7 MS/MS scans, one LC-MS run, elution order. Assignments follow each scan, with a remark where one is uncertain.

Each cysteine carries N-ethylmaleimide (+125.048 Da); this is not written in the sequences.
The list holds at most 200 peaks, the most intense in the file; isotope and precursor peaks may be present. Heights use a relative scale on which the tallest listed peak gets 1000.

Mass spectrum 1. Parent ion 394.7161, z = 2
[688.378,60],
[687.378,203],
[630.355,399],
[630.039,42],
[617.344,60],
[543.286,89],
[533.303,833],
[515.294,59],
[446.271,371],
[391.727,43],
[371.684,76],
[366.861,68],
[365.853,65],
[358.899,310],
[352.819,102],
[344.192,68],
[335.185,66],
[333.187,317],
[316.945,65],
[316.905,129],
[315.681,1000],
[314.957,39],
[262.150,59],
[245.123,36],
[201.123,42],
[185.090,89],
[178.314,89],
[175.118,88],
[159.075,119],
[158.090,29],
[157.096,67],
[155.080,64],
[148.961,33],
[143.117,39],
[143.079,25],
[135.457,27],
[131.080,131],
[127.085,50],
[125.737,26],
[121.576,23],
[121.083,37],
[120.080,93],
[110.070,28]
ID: TGPSLASR, probability 99%
Error: -1.5 ppm
Bond coverage: 7 of 7
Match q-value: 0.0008
Observed mass: 787.418 Da
What each peak is:
175.118: y1 +R
262.150: y2 +S
333.187: y3 +A
446.271: y4 +L
533.303: y5 +S
630.355: y6 +P
315.681: y6^2+
687.378: y7 +G
344.192: y7^2+
159.075: b2 +TG
158.090: y1-17
245.123: y2-17
515.294: y5-18
335.185: y7-18^2+
131.080: a2
127.085: internal GP-28
155.080: internal GP
157.096: internal PS-28
185.090: internal PS
201.123: internal SL
688.378: y7 iso1

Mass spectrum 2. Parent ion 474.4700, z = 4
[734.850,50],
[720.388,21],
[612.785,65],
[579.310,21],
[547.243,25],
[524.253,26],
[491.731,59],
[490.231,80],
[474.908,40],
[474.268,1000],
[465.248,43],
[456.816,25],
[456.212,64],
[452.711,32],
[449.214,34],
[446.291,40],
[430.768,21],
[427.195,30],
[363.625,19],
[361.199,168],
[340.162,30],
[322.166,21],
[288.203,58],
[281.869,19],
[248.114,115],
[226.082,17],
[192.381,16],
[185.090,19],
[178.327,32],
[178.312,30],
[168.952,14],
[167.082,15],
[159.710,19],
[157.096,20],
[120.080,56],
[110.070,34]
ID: SPQNPFNQAHM(+15.99)AHNASK, probability 90%
Error: -1.7 ppm
Bond coverage: 7 of 16
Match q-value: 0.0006
Observed mass: 1893.851 Da
What each peak is:
456.212: y8^2+
491.731: y9^2+ +A
612.785: y11^2+ +NQ
734.850: y13^2+ +PF
490.231: y13^3+
452.711: y16^4+ +PQN
185.090: b2 +SP
427.195: b4 +QN
524.253: b5 +P
547.243: y10-17^2+
167.082: b2-18
157.096: a2
340.162: internal PQN
110.070: H immonium
120.080: F immonium

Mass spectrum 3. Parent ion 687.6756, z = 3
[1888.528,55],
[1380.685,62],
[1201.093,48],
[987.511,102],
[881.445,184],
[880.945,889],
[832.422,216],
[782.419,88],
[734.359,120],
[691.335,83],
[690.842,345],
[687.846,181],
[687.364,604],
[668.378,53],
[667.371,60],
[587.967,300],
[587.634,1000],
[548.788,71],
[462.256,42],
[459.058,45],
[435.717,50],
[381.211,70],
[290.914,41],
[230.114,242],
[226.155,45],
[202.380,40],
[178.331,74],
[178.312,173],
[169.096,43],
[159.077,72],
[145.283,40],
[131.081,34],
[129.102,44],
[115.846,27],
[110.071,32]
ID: SAAAPPVSPPTSAGPSSHGMVR, probability 90%
Error: -2.9 ppm
Bond coverage: 9 of 21
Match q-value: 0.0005
Observed mass: 2060.005 Da
What each peak is:
462.256: y4
435.717: y8^2+
1380.685: y14
690.842: y14^2+
734.359: y15^2+ +S
832.422: y17^2+ +PV
880.945: y18^2+ +P
987.511: y21^2+ +AAA
159.077: b2 +SA
230.114: b3 +A
131.081: a2
169.096: internal AP
110.071: H immonium
881.445: y18^2+ iso1

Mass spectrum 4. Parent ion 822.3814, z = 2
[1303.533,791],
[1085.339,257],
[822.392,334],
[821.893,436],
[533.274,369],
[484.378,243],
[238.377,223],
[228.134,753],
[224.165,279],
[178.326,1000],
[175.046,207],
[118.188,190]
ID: VQLPDANEDEPGTMK, probability 60%
Observed mass: 1642.748 Da
What each peak is:
533.274: y5
1303.533: y12
228.134: b2 +VQ

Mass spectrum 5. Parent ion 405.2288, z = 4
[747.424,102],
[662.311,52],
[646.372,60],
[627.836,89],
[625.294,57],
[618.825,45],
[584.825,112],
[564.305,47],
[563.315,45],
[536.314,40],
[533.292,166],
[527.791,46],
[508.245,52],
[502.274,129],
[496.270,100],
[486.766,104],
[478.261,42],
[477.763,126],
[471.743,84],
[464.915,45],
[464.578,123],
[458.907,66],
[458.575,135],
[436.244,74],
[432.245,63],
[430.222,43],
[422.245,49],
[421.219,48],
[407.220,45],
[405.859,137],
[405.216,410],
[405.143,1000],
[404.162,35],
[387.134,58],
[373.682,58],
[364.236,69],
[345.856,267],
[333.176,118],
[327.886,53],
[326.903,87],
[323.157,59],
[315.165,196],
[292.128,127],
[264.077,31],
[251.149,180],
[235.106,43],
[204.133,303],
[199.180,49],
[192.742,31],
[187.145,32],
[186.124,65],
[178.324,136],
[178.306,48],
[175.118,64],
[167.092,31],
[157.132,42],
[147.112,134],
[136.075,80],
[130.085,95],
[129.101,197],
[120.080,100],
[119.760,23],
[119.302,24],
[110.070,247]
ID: LLHEALGHTITVEGK, probability 99%
Error: -1.5 ppm
Bond coverage: 12 of 14
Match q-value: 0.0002
Observed mass: 1616.886 Da
What each peak is:
147.112: y1 +K
204.133: y2 +G
333.176: y3 +E
167.092: y3^2+
432.245: y4 +V
533.292: y5 +T
646.372: y6 +I
747.424: y7 +T
527.791: y10^2+ +LGH
563.315: y11^2+ +A
627.836: y12^2+ +E
464.578: y13^3+ +H
502.274: y14^3+ +L
364.236: b3 +LLH
564.305: b5 +EA
436.244: b8^2+ +LGH
486.766: b9^2+ +T
129.101: y1-18
130.085: y1-17
186.124: y2-18
315.165: y3-18
618.825: y12-18^2+
477.763: b9-18^2+
584.825: b11-18^2+
199.180: a2
536.314: a5
251.149: internal LH
110.070: H immonium
464.915: y13^3+ iso1
478.261: b9-18^2+ iso1

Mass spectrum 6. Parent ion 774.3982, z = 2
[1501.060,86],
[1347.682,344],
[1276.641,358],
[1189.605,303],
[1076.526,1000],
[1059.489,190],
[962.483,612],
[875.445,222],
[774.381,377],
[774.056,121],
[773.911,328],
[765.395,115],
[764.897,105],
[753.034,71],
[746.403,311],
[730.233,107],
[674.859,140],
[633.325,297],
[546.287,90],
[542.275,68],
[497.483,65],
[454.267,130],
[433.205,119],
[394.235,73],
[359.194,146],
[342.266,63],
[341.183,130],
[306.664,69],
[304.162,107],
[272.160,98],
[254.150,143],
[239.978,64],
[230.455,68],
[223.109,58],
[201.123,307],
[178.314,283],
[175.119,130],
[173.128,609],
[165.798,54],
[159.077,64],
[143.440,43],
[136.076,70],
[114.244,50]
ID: SIASLNSELSIEER, probability 99%
Error: -1.3 ppm
Bond coverage: 12 of 13
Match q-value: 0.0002
Observed mass: 1546.782 Da
What each peak is:
175.119: y1 +R
304.162: y2 +E
433.205: y3 +E
546.287: y4 +I
633.325: y5 +S
746.403: y6 +L
875.445: y7 +E
962.483: y8 +S
1076.526: y9 +N
1189.605: y10 +L
1276.641: y11 +S
1347.682: y12 +A
201.123: b2 +SI
272.160: b3 +A
359.194: b4 +S
1059.489: y9-17
254.150: b3-18
341.183: b4-18
454.267: b5-18
173.128: a2
765.395: precursor-18^2+
159.077: internal AS

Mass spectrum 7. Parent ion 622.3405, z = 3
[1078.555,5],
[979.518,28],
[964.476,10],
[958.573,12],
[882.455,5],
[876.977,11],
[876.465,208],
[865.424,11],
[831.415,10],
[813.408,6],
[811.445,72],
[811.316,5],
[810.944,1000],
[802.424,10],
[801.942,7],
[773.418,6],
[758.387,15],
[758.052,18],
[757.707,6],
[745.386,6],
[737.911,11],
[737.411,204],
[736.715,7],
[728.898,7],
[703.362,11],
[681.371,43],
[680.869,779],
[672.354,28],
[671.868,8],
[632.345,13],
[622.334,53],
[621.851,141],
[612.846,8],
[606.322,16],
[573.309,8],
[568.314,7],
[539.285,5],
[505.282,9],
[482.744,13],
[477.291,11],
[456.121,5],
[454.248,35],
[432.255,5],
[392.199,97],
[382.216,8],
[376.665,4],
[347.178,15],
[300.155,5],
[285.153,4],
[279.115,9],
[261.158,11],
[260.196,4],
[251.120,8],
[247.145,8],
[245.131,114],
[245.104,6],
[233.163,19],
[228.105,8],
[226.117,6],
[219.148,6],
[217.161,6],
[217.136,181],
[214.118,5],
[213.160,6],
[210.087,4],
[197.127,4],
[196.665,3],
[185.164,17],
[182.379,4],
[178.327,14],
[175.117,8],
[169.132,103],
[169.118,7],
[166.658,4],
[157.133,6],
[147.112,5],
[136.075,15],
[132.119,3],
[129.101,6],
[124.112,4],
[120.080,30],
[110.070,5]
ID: IMFLPQRPYLSSGSLR, probability 90%
Error: -1.7 ppm
Bond coverage: 10 of 15
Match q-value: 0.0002
Observed mass: 1864.000 Da
What each peak is:
175.117: y1 +R
432.255: y4 +GSL
606.322: y6 +SS
979.518: y9 +PYL
568.314: y10^2+ +R
632.345: y11^2+ +Q
680.869: y12^2+ +P
737.411: y13^2+ +L
810.944: y14^2+ +F
876.465: y15^2+ +M
245.131: b2 +IM
392.199: b3 +F
505.282: b4 +L
671.868: y12-18^2+
672.354: y12-17^2+
728.898: y13-17^2+
801.942: y14-18^2+
802.424: y14-17^2+
217.136: a2
477.291: a4
226.117: internal PQ
233.163: internal FL-28
251.120: internal MF-28
261.158: internal FL
279.115: internal MF
382.216: internal PQR
120.080: F immonium
136.075: Y immonium
681.371: y12^2+ iso1
737.911: y13^2+ iso1
811.445: y14^2+ iso1

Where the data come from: Species in the dataset: Yarrowia lipolytica and Rhodotorula toruloides. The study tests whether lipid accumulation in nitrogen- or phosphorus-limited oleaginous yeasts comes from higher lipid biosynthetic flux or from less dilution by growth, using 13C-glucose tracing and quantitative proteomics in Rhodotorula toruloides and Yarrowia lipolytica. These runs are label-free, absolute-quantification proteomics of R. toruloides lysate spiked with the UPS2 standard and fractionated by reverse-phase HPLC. Sample conditions: strain: IFO0880; material: cells; method: label-free data-dependent acquisition, Orbitrap Fusion Lumos. Protease used: trypsin. Fragmentation by HCD.